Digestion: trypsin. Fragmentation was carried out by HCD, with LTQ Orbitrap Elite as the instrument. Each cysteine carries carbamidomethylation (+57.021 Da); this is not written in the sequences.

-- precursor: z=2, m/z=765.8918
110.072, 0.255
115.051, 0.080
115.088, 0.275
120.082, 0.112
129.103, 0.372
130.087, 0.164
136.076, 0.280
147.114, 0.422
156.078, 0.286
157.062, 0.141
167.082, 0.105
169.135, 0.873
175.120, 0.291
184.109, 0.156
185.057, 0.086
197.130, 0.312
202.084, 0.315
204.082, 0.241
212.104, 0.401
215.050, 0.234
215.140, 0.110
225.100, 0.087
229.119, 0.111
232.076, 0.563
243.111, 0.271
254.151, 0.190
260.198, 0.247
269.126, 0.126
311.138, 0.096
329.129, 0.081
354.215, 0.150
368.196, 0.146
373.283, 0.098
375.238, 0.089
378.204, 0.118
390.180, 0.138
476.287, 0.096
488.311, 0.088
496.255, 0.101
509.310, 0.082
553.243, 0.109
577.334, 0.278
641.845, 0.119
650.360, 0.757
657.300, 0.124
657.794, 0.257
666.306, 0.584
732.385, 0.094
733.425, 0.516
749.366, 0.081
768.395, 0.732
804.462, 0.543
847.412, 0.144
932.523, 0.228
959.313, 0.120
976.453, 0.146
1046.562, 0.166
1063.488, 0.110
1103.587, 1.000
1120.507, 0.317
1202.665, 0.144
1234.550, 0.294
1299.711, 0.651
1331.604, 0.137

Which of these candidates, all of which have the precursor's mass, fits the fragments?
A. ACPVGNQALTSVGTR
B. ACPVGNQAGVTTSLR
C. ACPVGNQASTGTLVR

Answer B: ACPVGNQAGVTTSLR. Tally of matched b and y ions: 11 for A, 14 for B and 12 for C.

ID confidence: very strong
Peaks accounted for: 175.12 is y1, 375.24 is y3, 476.29 is y4, 577.33 is y5, 733.43 is y7, 804.46 is y8, 932.52 is y9, 1046.56 is y10, 1103.59 is y11, 1202.67 is y12, 1299.71 is y13, 650.36 is y13^2+, 232.08 is b2, 329.13 is b3, 641.85 is y13-NH3^2+, 204.08 is a2, 254.15 is PVG internal, 368.20 is PVGN internal, 496.26 is PVGNQ internal